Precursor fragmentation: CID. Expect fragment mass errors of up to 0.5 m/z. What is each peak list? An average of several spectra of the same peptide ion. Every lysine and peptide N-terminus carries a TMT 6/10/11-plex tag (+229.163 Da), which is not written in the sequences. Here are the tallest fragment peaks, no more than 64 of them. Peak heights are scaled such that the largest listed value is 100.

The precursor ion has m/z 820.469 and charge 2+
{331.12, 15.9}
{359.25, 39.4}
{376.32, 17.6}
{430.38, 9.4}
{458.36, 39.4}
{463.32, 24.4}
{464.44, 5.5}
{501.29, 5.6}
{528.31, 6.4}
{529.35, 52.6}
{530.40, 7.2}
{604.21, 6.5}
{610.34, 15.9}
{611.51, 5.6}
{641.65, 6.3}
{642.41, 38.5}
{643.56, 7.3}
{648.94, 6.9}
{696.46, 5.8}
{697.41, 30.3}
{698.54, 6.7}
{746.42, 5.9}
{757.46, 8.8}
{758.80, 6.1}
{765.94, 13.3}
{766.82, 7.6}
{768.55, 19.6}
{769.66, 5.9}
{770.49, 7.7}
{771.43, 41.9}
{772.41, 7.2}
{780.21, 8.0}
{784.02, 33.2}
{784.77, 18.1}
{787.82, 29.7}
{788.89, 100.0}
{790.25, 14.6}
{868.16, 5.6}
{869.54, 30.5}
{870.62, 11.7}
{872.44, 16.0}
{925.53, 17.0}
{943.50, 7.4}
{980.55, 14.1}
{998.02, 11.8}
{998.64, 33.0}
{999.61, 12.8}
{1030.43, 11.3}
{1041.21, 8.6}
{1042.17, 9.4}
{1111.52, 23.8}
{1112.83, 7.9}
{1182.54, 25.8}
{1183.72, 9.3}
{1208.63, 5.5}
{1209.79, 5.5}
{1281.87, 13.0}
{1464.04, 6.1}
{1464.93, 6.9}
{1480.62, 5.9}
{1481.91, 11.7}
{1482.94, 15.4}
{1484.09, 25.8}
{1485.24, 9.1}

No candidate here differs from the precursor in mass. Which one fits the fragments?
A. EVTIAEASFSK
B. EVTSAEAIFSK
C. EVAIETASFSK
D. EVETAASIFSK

C fits best.

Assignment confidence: 0.99
Interpreted peaks:
y1	376.32
y2	463.32
y3	610.34
y4	697.41
y5	768.55
y6	869.54
y7	998.64
y8	1111.52
y9	1182.54
y10	1281.87
y10 2+	641.65
b1	359.25
b2	458.36
b3	529.35
b4	642.41
b5	771.43
b6	872.44
b7	943.50
b8	1030.43
y7-H2O	980.55
b7-H2O	925.53
a1	331.12
a2	430.38
a3	501.29
y2 iso1	464.44
b3 iso1	530.40
y3 iso1	611.51
b4 iso1	643.56
y4 iso1	698.54
y5 iso1	769.66
b5 iso1	772.41
y6 iso1	870.62
y7 iso1	999.61
y9 iso1	1183.72